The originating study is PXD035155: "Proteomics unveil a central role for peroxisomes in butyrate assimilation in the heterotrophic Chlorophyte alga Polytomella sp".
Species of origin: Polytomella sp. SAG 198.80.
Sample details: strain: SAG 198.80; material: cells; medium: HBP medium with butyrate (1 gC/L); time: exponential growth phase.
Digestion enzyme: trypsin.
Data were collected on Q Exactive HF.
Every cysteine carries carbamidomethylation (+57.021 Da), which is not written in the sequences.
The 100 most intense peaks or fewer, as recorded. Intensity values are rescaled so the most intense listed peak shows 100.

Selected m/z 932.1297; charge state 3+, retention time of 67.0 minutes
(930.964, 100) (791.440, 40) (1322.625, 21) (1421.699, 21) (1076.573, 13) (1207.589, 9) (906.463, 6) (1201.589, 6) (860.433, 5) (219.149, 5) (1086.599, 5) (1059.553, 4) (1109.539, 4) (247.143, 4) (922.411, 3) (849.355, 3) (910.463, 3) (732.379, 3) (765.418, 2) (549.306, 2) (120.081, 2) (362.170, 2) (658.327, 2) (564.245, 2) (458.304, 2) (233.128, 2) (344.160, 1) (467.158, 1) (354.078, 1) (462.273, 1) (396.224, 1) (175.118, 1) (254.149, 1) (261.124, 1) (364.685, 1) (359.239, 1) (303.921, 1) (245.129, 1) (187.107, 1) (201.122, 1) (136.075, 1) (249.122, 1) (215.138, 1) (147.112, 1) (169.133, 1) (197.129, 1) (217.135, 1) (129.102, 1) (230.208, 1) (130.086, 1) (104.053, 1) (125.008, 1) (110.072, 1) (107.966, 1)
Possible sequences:
* VFFPYTMAATMLVDMGIDPYRIDK (prob. 0.90)
PTMs: none
Elemental formula: C129H196N28O35S3
Cleavages seen: 8 of 23
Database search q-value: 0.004
Protein match: 3-hydroxyacyl-CoA dehydrogenase (PPAR00522_LOCUS4198, A0A7S0UTE4)
Protein positions: 500-523
Neutral mass: 2793.367 Da
Stretches of unproven order: V1-F2, F3-L12, G16-I17, P19-D23
Fragment matches: y6+ (791.440), y11+ (1322.625), y12+ (1421.699), y9+ (1076.573), y10+ (1207.589), y7+ (906.463), b21-H2O++ (1201.589), a2+ (219.149), y9-NH3+ (1059.553), b2+ (247.143), y16-H2O++ (910.463), immonium F (120.081), int(PYT) (362.170), int(PYTMA) (564.245), int(PY-CO) (233.128), int(PYT-H2O) (344.160), y6++ (396.224), int(PY) (261.124), int(FP) (245.129), immonium Y (136.075), y1+ (147.112), y1-H2O+ (129.102), y1-NH3+ (130.086), immonium M (104.053)